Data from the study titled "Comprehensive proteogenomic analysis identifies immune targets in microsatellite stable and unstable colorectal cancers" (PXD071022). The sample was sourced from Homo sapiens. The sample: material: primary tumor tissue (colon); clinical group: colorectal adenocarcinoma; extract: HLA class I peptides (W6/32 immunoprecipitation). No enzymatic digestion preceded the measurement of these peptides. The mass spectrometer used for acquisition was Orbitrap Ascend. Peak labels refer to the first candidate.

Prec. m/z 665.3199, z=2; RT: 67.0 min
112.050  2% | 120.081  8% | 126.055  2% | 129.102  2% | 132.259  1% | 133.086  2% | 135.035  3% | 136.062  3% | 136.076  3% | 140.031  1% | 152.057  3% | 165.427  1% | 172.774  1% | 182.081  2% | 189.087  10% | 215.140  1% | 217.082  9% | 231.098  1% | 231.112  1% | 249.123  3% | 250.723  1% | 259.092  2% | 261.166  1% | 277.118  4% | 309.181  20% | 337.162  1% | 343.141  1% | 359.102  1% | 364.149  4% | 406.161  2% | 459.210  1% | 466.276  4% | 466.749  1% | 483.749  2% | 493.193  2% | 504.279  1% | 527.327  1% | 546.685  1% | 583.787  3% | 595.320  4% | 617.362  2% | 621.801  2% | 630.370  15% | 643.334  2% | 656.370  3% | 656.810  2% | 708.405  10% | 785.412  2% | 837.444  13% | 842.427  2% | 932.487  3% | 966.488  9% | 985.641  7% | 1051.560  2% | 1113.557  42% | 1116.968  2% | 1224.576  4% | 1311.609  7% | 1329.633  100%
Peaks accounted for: 182.081 [y1], 466.276 [y3], 595.320 [y4], 708.405 [y5], 837.444 [y6], 966.488 [y7], 483.749 [y7++], 1113.557 [y8], 621.801 [y9++], 217.082 [b2], 364.149 [b3], 493.193 [b4], 189.087 [a2], 656.810 [p-NH3++], 1329.633 [p], 406.161 [int(EFE)], 527.327 [int(LERK)], 120.081 [imm. F], 136.076 [imm. Y]
Assignment: SEFEELERKY
Estimated probability: 99%
Not ruled out: none
Modified residues: none; Neutral mass: 1328.625 Da